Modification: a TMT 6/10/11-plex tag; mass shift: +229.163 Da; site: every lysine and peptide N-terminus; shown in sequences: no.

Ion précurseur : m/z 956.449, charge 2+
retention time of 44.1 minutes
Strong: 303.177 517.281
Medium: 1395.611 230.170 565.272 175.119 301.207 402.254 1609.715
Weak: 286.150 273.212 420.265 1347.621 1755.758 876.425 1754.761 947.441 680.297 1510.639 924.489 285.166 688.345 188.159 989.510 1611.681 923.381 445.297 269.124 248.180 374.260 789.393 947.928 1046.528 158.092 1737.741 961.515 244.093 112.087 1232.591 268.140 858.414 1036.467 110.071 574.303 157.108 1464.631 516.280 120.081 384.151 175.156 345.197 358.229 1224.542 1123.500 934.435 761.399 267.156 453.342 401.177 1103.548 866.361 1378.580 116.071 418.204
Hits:
1) ATN(+0.98)GNTSLGGEDFDQR	0.99
Modified residues: deamidation on N3; Elemental formula: C75[13C]4H123N22[15N]O32; Calculated mass: 1910.8809 Da; Matched intensity: 86%; Bond coverage: 15 of 15; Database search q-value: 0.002; Taxon: Plasmodium falciparum
Annotated peaks: y2 at 303.177, b3 at 517.281, y13 at 1395.611, tag ion at 230.170, y4 at 565.272, y1 at 175.119, b1 at 301.207, b2 at 402.254, b14 at 1609.715, y2-NH3 at 286.150, a1 at 273.212, b12 at 1347.621, b7 at 876.425, p-H2O^2 at 947.441, y5 at 680.297, y14 at 1510.639, y2-H2O at 285.166, b5 at 688.345, b8 at 989.510, y15 at 1611.681, y8 at 923.381, a2 at 374.260, b6 at 789.393, p-NH3^2 at 947.928, b9 at 1046.528, y1-NH3 at 158.092, a8 at 961.515, int. DQ at 244.093, immonium R-NH3 at 112.087, b11 at 1232.591, b7-H2O at 858.414, y9 at 1036.467, b4 at 574.303, y1-H2O at 157.108, immonium F at 120.081, y11 at 1224.542, y10 at 1123.500, a6 at 761.399, y3-NH3 at 401.177, b10 at 1103.548, y7 at 866.361, y13-NH3 at 1378.580, y3 at 418.204

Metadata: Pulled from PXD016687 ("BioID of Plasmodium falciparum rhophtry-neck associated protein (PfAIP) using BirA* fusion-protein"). Biological source: Plasmodium falciparum. Recorded for this sample: material: schizont-infected erythrocytes; genotype: PfAIP-2xFKBP-GFP with mCherry-FRB-BirA* ligase; extract: streptavidin enrichment of biotinylated proteins; method: TMT labelling, nanoLC-MS/MS Q Exactive Plus, positive DDA; mixed samples: rapalog-treated and untreated. enzyme=trypsin.